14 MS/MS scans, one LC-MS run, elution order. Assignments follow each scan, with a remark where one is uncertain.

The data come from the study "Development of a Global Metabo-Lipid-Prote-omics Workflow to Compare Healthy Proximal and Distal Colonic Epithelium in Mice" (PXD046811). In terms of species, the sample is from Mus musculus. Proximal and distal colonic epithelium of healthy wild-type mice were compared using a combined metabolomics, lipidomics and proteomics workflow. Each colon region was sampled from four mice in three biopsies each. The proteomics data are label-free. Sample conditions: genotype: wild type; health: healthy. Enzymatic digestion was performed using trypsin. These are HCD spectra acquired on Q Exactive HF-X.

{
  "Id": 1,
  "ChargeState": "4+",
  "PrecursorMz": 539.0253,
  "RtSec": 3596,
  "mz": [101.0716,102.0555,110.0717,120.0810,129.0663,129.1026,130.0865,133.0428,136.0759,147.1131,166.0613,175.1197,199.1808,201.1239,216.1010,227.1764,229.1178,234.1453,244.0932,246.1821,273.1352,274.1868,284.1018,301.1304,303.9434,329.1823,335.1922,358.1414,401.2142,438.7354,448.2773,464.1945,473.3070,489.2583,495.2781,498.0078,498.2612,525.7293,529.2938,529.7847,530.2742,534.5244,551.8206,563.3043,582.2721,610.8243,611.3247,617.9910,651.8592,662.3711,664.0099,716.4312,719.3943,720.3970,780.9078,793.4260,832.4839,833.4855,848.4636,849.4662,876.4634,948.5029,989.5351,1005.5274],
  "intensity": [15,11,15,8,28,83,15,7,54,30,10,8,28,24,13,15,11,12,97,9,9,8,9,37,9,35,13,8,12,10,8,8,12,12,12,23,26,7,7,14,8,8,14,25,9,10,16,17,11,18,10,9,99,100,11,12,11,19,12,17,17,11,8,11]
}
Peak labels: y1+ 147.1131, y2+ 246.1821, y4+ 473.3070, y6+ 716.4312, y7+ 876.4634, y7++ 438.7354, y8++ 495.2781, y9++ 551.8206, y11++ 651.8592, y13++ 780.9078, y15+++ 617.9910, y16++++ 498.0078, b2+ 301.1304, b3+ 464.1945, b8++ 525.7293, b9++ 582.2721, y1-H2O+ 129.1026, y1-NH3+ 130.0865, a2+ 273.1352, precursor-NH3++++ 534.5244, imm(Q) 101.0716, imm(E) 102.0555, imm(H) 110.0717, imm(C(cam)) 133.0428, imm(Y) 136.0759, y16++++ M+1 498.2612
Call: YHYKEEAEIIC[+57.0215]DKVQVK with an M+1 precursor
How sure: 0.99
Alternative assignments: none found
Calculated mass: 2151.0670 Da
Cleavages seen: 12 of 16

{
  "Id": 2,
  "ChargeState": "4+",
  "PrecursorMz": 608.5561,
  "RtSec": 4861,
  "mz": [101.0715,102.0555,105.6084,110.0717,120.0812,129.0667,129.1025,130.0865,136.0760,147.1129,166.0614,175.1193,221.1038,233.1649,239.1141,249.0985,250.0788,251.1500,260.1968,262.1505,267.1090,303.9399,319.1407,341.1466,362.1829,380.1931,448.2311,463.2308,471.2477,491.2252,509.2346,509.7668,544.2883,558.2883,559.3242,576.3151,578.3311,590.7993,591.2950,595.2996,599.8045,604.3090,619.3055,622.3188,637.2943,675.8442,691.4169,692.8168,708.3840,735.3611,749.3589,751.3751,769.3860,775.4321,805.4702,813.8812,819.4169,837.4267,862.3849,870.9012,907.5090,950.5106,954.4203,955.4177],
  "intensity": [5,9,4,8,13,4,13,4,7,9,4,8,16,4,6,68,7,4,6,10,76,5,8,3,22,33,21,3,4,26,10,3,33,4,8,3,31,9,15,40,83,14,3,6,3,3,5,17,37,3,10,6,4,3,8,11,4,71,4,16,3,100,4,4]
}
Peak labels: y1+ 147.1129, y2+ 260.1968, y5+ 578.3311, y6+ 691.4169, b5+ 558.2883, b11++ 692.8168, b12++ 749.3589, b13++ 813.8812, b14++ 870.9012, y1-H2O+ 129.1025, y1-NH3+ 130.0865, b7-H2O+ 769.3860, b14-NH3++ 862.3849, imm(Q) 101.0715, imm(E) 102.0555, imm(H) 110.0717, imm(F) 120.0812
Call: KVNESTQNW[+31.9898]HQLENIGNFIK
How sure: 0.85
Alternative assignments: none found
Calculated mass: 2430.1928 Da
Cleavages seen: 8 of 19

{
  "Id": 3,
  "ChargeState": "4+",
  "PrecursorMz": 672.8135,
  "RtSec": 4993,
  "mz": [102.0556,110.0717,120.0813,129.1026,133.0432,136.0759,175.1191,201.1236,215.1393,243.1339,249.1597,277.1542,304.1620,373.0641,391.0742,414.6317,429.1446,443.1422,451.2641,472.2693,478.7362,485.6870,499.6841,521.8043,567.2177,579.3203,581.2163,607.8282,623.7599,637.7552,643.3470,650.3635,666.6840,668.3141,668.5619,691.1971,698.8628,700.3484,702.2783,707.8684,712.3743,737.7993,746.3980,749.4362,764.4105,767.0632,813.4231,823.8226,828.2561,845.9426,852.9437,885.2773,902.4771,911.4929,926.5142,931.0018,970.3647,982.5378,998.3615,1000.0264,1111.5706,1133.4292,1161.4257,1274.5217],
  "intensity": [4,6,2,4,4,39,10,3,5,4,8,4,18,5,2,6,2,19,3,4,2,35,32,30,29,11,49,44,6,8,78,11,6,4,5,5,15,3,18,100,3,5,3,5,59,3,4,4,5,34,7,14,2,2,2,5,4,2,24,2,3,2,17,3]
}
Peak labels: y1+ 175.1191, y2+ 304.1620, y7++ 472.2693, y8++ 521.8043, y9++ 579.3203, y10++ 607.8282, y11++ 643.3470, y12++ 707.8684, y13++ 764.4105, y14++ 845.9426, y15++ 902.4771, y16++ 931.0018, y17+++ 666.6840, y18+++ 712.3743, b3+ 391.0742, b5+ 691.1971, b6+ 828.2561, b6++ 414.6317, b7+ 885.2773, b7++ 443.1422, b8+ 998.3615, b8++ 499.6841, b9+ 1161.4257, b9++ 581.2163, b10++ 637.7552, b11++ 702.2783, b12++ 737.7993, b14++ 823.8226, y6-NH3+ 813.4231, y7-NH3+ 926.5142, y12-H2O++ 698.8628, b3-H2O+ 373.0641, a8+ 970.3647, a9+ 1133.4292, precursor-H2O++++ 668.3141, precursor-NH3++++ 668.5619, internal LE-CO 215.1393, internal LE 243.1339, internal LY-CO 249.1597, internal LY 277.1542, imm(E) 102.0556, imm(H) 110.0717, imm(C(cam)) 133.0432, imm(Y) 136.0759
Call: C[+39.9949]SC[+57.0215]YHHGLYLEAGDVILRQEER
How sure: 0.75
Alternative assignments: none found

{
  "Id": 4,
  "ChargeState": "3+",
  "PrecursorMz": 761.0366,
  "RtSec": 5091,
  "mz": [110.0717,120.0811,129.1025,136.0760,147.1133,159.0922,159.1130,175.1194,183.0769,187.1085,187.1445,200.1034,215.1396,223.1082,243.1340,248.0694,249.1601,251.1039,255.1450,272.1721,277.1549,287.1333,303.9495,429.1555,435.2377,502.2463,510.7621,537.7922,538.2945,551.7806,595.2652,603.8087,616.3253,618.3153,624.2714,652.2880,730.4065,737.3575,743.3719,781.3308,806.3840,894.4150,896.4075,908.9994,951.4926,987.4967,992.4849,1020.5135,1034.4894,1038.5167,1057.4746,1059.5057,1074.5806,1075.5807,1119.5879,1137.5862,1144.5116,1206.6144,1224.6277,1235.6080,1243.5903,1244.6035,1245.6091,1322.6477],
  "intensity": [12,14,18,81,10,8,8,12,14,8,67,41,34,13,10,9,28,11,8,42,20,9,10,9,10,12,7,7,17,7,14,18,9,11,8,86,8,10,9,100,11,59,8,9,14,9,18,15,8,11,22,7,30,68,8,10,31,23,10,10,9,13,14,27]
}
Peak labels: y1+ 175.1194, y2+ 272.1721, y3+ 435.2377, y4+ 595.2652, y5+ 652.2880, y6+ 781.3308, y7+ 894.4150, y8+ 1057.4746, y9+ 1144.5116, y10+ 1243.5903, b2+ 215.1396, b9+ 951.4926, b10+ 1038.5167, b11+ 1137.5862, b12+ 1224.6277, y2-NH3+ 255.1450, b10-H2O+ 1020.5135, b10-H2O++ 510.7621, b11-H2O+ 1119.5879, b12-H2O+ 1206.6144, b12-H2O++ 603.8087, a2+ 187.1445, internal SV-CO 159.1130, internal SV 187.1085, internal SY-CO 223.1082, internal LE 243.1340, internal YL-CO 249.1601, internal SY 251.1039, internal YL 277.1549, imm(H) 110.0717, imm(Y) 136.0760, y10+ M+1 1244.6035, y10+ M+2 1245.6091
Call: TLN[+0.9840]GIHSNISVSYLEGC[+57.0215]YPR
How sure: 0.80
Alternative assignments: TLNGIHSN[+0.9840]ISVSYLEGC[+57.0215]YPR 0.15

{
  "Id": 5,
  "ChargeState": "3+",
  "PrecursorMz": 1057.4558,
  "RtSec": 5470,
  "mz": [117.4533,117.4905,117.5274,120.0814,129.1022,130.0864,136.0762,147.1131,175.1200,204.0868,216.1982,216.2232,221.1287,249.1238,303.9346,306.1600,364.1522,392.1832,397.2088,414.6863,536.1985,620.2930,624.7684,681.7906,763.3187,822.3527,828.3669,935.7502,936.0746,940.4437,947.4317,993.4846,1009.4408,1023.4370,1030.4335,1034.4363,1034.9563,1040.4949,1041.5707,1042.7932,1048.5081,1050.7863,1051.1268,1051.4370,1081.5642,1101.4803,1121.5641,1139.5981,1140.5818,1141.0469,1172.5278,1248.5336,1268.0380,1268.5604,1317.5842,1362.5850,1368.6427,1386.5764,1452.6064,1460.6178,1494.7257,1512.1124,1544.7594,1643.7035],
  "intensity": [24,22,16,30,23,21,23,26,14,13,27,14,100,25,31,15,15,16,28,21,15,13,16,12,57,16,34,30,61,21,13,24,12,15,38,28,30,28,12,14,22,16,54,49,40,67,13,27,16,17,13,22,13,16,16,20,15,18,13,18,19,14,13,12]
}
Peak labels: y1+ 147.1131, y3+ 397.2088, y6+ 828.3669, y6++ 414.6863, y8+ 1030.4335, y10+ 1248.5336, y10++ 624.7684, y11+ 1362.5850, y11++ 681.7906, y12++ 763.3187, y24++ 1460.6178, b2+ 249.1238, b3+ 364.1522, b5+ 536.1985, b12+ 1368.6427, b14+ 1643.7035, b14++ 822.3527, b17++ 1034.4363, b23++ 1386.5764, y1-H2O+ 129.1022, y1-NH3+ 130.0864, a2+ 221.1287, precursor-H2O+++ 1050.7863, imm(F) 120.0814, imm(Y) 136.0762, precursor-H2O+++ M+1 1051.1268
Call: TFDGDVYRFPGLC[+57.0215]DYNFASDC[+57.0215]RDSYK with an M+2 precursor
How sure: 0.99
Alternative assignments: none found
Calculated mass: 3167.3389 Da
Cleavages seen: 12 of 25

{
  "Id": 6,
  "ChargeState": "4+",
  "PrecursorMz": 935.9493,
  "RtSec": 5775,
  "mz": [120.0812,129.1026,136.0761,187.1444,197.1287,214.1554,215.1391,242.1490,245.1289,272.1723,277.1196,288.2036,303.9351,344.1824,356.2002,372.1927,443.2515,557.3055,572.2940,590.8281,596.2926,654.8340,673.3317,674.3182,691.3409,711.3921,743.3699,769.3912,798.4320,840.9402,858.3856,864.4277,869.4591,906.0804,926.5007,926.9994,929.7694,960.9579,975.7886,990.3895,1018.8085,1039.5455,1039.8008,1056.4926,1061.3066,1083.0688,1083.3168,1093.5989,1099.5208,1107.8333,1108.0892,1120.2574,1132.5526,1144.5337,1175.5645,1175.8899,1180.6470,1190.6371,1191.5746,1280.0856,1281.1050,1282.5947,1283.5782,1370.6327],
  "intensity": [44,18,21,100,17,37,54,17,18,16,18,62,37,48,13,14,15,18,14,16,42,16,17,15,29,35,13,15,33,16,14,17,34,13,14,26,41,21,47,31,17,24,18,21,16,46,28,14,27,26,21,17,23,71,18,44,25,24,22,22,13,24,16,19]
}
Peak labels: y2+ 288.2036, y5+ 557.3055, y7+ 743.3699, y7++ 372.1927, y8+ 858.3856, y11+ 1191.5746, y11++ 596.2926, y18++ 960.9579, y27+++ 975.7886, y28+++ 1018.8085, y29+++ 1056.4926, y30+++ 1099.5208, y32+++ 1175.5645, b2+ 215.1391, b3+ 344.1824, b4+ 443.2515, b5+ 572.2940, b2-H2O+ 197.1287, a2+ 187.1444, imm(F) 120.0812, imm(Y) 136.0761, y32+++ M+1 1175.8899
Call: TLEVEIEPGVRDGMEYPFIGEGEPHVDGEPGDLR with an M+2 precursor
How sure: 0.90
Alternative assignments: none found
Calculated mass: 3737.7519 Da
Cleavages seen: 12 of 33

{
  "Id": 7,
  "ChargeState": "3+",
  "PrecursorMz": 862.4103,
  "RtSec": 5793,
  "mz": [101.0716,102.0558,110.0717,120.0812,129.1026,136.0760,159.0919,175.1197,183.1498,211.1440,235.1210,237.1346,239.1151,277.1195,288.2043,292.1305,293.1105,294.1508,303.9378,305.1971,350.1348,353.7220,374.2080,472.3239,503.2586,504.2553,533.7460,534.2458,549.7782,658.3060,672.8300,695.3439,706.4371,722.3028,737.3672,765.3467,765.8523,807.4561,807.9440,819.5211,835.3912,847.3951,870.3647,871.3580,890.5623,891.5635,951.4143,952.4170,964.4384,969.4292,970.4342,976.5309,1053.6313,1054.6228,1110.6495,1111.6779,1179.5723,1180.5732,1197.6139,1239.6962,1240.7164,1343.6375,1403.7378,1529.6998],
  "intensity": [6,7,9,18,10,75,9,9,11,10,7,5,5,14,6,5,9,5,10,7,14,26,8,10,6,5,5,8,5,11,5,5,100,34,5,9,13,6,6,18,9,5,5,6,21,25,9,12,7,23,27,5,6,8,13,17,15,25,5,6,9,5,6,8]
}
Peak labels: y2+ 294.1508, y6+ 722.3028, y7+ 835.3912, y8+ 964.4384, b9++ 549.7782, b10+ 1197.6139, b12++ 737.3672, y1-H2O+ 129.1026, y2-NH3+ 277.1195, y6-CH4SO+ 658.3060, b10-NH3+ 1180.5732, a1+ 102.0558, imm(Q) 101.0716, imm(F) 120.0812
Call: ENEIKENIQVFEFELPSEDM[+15.9949]K with an M+1 precursor
How sure: 0.90
Alternative assignments: none found
Calculated mass: 2583.2051 Da
Cleavages seen: 7 of 20

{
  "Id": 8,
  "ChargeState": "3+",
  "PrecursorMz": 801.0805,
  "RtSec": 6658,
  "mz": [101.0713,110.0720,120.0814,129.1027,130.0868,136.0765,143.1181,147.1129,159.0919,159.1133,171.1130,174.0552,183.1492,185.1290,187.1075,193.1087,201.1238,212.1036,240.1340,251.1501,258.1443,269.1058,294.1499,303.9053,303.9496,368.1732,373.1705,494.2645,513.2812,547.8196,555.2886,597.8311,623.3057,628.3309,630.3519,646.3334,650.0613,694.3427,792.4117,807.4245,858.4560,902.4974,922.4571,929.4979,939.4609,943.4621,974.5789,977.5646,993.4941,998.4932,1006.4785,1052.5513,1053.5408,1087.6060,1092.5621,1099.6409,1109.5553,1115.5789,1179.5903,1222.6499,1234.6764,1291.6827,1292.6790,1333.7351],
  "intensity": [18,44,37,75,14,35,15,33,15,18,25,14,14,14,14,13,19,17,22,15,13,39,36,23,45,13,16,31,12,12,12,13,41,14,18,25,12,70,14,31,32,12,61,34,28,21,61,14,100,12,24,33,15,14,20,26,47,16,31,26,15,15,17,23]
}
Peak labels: y1+ 147.1129, y2+ 294.1499, y4+ 494.2645, y5+ 623.3057, y6+ 694.3427, y7+ 807.4245, y8+ 922.4571, y9+ 993.4941, y10+ 1092.5621, y11+ 1179.5903, y12+ 1292.6790, b8+ 939.4609, b9+ 1052.5513, b10+ 1109.5553, b10++ 555.2886, b11+ 1222.6499, y1-H2O+ 129.1027, y1-NH3+ 130.0868, y8-CH4SO+ 858.4560, y9-CH4SO+ 929.4979, b12-H2O+ 1291.6827, b12-H2O++ 646.3334, internal IG-CO 143.1181, internal SV-CO 159.1133, internal IG 171.1130, internal AI 185.1290, internal SV 187.1075, internal LS 201.1238, internal GLS-H2O 240.1340, internal GLS 258.1443, internal SVAD 373.1705, imm(Y) 136.0765, imm(W) 159.0919
Call: LKGYTSW[+31.9898]AIGLSVADLAESIM[+15.9949]K
How sure: 0.80
Alternative assignments: none found

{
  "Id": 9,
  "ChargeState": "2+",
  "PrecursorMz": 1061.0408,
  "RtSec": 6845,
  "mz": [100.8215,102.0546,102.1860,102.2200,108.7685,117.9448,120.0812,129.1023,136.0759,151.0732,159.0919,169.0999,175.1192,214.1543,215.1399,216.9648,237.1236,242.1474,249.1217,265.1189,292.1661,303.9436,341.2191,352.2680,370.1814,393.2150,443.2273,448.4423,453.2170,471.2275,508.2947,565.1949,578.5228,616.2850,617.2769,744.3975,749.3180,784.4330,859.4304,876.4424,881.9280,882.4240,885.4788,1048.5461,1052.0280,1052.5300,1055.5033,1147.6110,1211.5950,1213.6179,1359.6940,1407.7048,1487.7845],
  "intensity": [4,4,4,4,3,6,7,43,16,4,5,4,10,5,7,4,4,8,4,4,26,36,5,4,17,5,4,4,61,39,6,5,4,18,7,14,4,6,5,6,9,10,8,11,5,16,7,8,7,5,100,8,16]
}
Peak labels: y1+ 175.1192, y4+ 508.2947, y6+ 784.4330, y7+ 885.4788, y8+ 1048.5461, y9+ 1147.6110, y11+ 1359.6940, y12+ 1487.7845, y12++ 744.3975, y14++ 876.4424, b3+ 370.1814, b4+ 471.2275, b7+ 859.4304, b4-H2O+ 453.2170, b5-H2O+ 616.2850, precursor-H2O++ 1052.0280, precursor-NH3++ 1052.5300, internal LT 215.1399, internal TY-CO 237.1236, internal TY 265.1189, internal YK 292.1661, internal TYK 393.2150, imm(Y) 136.0759
Call: C[+39.9949]LLTYKPDVYTYLGIYR
How sure: 0.70
Alternative assignments: none found

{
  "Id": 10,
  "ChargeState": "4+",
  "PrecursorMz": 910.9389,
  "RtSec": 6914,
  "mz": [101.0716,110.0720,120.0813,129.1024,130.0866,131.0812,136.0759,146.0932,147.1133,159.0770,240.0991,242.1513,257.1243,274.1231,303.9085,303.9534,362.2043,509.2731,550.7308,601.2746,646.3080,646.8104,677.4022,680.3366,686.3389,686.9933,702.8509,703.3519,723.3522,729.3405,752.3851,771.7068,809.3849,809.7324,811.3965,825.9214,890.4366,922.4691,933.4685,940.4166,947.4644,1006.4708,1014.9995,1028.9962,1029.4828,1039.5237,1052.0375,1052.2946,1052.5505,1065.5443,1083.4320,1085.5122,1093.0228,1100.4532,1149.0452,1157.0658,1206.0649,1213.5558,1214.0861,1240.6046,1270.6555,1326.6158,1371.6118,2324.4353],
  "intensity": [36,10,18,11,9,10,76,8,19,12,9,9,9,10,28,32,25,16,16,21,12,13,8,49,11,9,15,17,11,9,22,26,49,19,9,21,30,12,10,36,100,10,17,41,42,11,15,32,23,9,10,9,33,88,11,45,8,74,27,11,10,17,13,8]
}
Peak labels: y1+ 147.1133, y3+ 362.2043, y4+ 509.2731, y6+ 680.3366, y7+ 809.3849, y8+ 940.4166, y9+ 1100.4532, y9++ 550.7308, y11+ 1326.6158, b2+ 159.0770, b6+ 601.2746, b10+ 1039.5237, b12++ 646.3080, b13++ 702.8509, b14++ 752.3851, b15++ 825.9214, b16++ 890.4366, b17++ 947.4644, b18++ 1028.9962, b18+++ 686.3389, b19++ 1093.0228, b20+++ 771.7068, y1-H2O+ 129.1024, y1-NH3+ 130.0866, y9-NH3+ 1083.4320, a2+ 131.0812, internal QL 242.1513, internal QQ 257.1243, internal LC[+57.0215] 274.1231, imm(Q) 101.0716, imm(H) 110.0720, imm(F) 120.0813, imm(Y) 136.0759, b12++ M+1 646.8104, b13++ M+1 703.3519
Call: SASAFHPELVDHIVFENYQQLLC[+57.0215]MEGNFSQK with an M+2 precursor
How sure: 0.98
Alternative assignments: none found
Calculated mass: 3637.6970 Da
Cleavages seen: 19 of 30

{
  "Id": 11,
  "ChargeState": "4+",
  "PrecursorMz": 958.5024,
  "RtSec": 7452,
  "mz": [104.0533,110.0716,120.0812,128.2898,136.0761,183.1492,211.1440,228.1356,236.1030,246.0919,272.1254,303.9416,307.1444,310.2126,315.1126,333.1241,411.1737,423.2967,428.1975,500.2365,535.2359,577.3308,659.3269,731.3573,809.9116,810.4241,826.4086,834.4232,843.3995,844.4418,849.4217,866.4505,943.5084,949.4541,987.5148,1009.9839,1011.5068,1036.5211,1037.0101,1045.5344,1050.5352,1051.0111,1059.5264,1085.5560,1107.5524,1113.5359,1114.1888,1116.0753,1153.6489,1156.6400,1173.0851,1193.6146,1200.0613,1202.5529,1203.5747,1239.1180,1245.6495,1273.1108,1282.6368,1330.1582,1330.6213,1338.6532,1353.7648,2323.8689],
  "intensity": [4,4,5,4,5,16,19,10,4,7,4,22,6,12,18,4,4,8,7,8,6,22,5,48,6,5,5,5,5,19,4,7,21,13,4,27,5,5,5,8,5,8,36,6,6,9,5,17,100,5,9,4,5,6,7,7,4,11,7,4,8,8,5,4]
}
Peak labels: y5+ 535.2359, y7+ 731.3573, y8+ 844.4418, y9+ 943.5084, y11+ 1153.6489, y11++ 577.3308, y13+ 1353.7648, b13++ 809.9116, b14++ 866.4505, b17++ 1009.9839, b18++ 1059.5264, b19++ 1116.0753, b20++ 1173.0851, b23++ 1338.6532, b8-H2O+ 987.5148, b18-NH3++ 1051.0111, b19-NH3++ 1107.5524, b22-H2O++ 1273.1108, b23-NH3++ 1330.1582, internal IP-CO 183.1492, internal IP 211.1440, internal IN 228.1356, internal NM 246.0919, internal DGV 272.1254, internal PIV 310.2126, internal NMS-H2O 315.1126, internal NMS 333.1241, internal IPIV 423.2967, imm(M) 104.0533, imm(H) 110.0716, imm(F) 120.0812, imm(Y) 136.0761
Call: EKEYLQTLHFDTLLDDGVINMSIPIVLPVSADDK with an M+2 precursor
How sure: 0.90
Alternative assignments: none found
Calculated mass: 3827.9543 Da
Cleavages seen: 12 of 33

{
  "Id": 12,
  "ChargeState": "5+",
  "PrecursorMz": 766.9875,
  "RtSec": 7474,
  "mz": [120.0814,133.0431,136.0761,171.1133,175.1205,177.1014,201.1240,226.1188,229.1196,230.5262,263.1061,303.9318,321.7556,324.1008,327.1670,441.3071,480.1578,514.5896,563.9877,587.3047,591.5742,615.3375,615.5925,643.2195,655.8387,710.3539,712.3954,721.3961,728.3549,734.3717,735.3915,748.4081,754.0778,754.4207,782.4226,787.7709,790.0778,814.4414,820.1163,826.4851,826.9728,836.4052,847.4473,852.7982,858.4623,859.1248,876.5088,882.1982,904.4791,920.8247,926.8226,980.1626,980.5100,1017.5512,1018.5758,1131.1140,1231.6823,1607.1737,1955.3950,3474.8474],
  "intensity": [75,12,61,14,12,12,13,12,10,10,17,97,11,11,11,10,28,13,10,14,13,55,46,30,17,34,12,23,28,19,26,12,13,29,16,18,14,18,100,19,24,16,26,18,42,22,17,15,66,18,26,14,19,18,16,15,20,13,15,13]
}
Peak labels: y1+ 175.1205, y4+ 587.3047, y5+ 734.3717, y6+ 847.4473, y7+ 904.4791, y8+ 1017.5512, y10+ 1231.6823, y14++ 826.4851, y20+++ 754.0778, y21+++ 787.7709, y22+++ 820.1163, y23+++ 858.4623, b8+ 728.3549, b8-H2O+ 710.3539, internal PQT 327.1670, internal LLTL 441.3071, internal C[+57.0215]GFD 480.1578, imm(F) 120.0814, imm(C(cam)) 133.0431, imm(Y) 136.0761
Call: AGSSPQTVYC[+57.0215]GFDPTGDSLHVGHLLTLLGLFHFQR with an M+3 precursor
How sure: 0.90
Alternative assignments: none found
Calculated mass: 3826.8890 Da
Cleavages seen: 13 of 34

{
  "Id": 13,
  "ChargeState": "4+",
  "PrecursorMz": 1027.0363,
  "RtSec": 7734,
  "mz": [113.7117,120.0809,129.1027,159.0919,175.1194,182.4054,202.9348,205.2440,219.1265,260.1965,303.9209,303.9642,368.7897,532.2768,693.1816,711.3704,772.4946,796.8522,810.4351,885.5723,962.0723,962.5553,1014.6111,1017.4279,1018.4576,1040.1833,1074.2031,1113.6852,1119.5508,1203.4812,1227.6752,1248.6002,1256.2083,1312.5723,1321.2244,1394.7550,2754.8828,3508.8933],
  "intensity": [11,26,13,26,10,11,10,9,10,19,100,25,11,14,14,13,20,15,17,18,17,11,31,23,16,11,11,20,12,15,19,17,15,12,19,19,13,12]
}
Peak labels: y2+ 260.1965, y7+ 772.4946, y8+ 885.5723, y9+ 1014.6111, y10+ 1113.6852, y17++ 962.0723, y22++ 1227.6752, y23++ 1256.2083, b10+ 1017.4279, b14++ 796.8522, y1-H2O+ 129.1027, internal PGTYI 532.2768, internal PQKEVE 711.3704, imm(F) 120.0809, imm(W) 159.0919
Call: NGDKVMAGDEWLFEGPGTYIPQKEVEVVEIIQATVIK with an M+2 precursor
How sure: 0.90
Alternative assignments: none found
Calculated mass: 4102.0973 Da
Cleavages seen: 9 of 36

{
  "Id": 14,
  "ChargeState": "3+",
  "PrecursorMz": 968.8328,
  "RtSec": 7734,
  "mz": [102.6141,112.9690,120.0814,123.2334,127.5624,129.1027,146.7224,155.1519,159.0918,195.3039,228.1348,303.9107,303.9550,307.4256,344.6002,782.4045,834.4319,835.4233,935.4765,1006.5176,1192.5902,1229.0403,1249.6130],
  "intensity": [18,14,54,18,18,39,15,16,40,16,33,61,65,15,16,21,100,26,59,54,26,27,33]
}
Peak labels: y7+ 834.4319, y8+ 935.4765, y9+ 1006.5176, y10+ 1192.5902, y11+ 1249.6130, b2+ 228.1348, imm(F) 120.0814, imm(W) 159.0918
Call: INKVDMQWVQVLAEGWATPLNGFMR with an M+1 precursor
How sure: 0.90
Alternative assignments: none found
Calculated mass: 2902.4622 Da
Cleavages seen: 6 of 24